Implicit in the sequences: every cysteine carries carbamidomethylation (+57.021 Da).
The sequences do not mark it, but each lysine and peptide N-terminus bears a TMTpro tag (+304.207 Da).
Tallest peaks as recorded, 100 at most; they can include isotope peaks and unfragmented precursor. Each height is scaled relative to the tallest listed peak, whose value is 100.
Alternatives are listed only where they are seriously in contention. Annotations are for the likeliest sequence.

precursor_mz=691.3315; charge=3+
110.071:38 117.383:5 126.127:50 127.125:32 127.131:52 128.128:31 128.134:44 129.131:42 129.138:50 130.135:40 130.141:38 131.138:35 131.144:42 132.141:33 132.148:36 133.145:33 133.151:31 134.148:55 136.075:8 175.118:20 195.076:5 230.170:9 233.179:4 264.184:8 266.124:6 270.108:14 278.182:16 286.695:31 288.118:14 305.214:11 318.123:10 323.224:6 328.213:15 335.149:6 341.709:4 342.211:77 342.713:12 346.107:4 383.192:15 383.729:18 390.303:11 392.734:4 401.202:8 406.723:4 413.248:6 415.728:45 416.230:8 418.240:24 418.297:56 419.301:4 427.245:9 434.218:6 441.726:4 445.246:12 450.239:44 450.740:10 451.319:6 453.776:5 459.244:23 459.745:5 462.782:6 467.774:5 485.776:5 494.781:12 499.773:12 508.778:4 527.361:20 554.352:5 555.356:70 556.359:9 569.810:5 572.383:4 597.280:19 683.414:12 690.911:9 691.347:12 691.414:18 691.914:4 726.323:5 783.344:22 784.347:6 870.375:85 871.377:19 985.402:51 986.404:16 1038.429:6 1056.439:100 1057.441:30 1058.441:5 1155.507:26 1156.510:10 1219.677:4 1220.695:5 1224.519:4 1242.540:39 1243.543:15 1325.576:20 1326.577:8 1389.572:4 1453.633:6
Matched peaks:
- 175.118: y1
- 335.149: y2
- 434.218: y3
- 597.280: y4
- 726.323: y5
- 783.344: y6
- 870.375: y7
- 985.402: y8
- 1056.439: y9
- 1155.507: y10
- 1242.540: y11
- 1389.572: y12
- 418.297: b1
- 555.356: b2
- 278.182: b2(2+)
- 683.414: b3
- 342.211: b3(2+)
- 415.728: b4(2+)
- 459.244: b5(2+)
- 508.778: b6(2+)
- 318.123: y2-NH3
- 1038.429: y9-H2O
- 1224.519: y11-H2O
- 1325.576: y12-CH4SO
- 1453.633: y13-CH4SO
- 406.723: b4-H2O(2+)
- 450.239: b5-H2O(2+)
- 499.773: b6-H2O(2+)
- 390.303: a1
- 527.361: a2
- 266.124: int. HQ
- 110.071: H immonium
- 136.075: Y immonium
- 305.214: whole tag
- 126.127: tag reporter
- 127.125: tag reporter
- 127.131: tag reporter
- 128.128: tag reporter
- 128.134: tag reporter
- 129.131: tag reporter
- 129.138: tag reporter
- 130.135: tag reporter
- 130.141: tag reporter
- 131.138: tag reporter
- 131.144: tag reporter
- 132.141: tag reporter
- 132.148: tag reporter
- 133.145: tag reporter
- 133.151: tag reporter
- 134.148: tag reporter
- 342.713: b3(2+) isotope
- 416.230: b4(2+) isotope
- 419.301: b1 isotope
- 450.740: b5-H2O(2+) isotope
- 459.745: b5(2+) isotope
- 556.359: b2 isotope
- 784.347: y6 isotope
- 871.377: y7 isotope
- 986.404: y8 isotope
- 1057.441: y9 isotope
- 1058.441: y9 2nd isotope
- 1156.510: y10 isotope
- 1243.543: y11 isotope
- 1326.577: y12-CH4SO isotope
Proposed sequence: LHQM[+15.9949]SVADSGEYVCR - 99%
Mods: oxidation on M4; Mass error: -2.9 ppm; Intensity explained: 84%; Backbone bonds with an ion: 14 of 14; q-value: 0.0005; Protein: Basement membrane-specific heparan sulfate proteoglycan core protein (HSPG2, P98160); Protein's organism: Homo sapiens; Neutral mass: 2070.973 Da

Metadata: The material is from Homo sapiens. Digestion of the proteins employed trypsin. The fragmentation method was HCD, and the measurements were made on Orbitrap Exploris 480.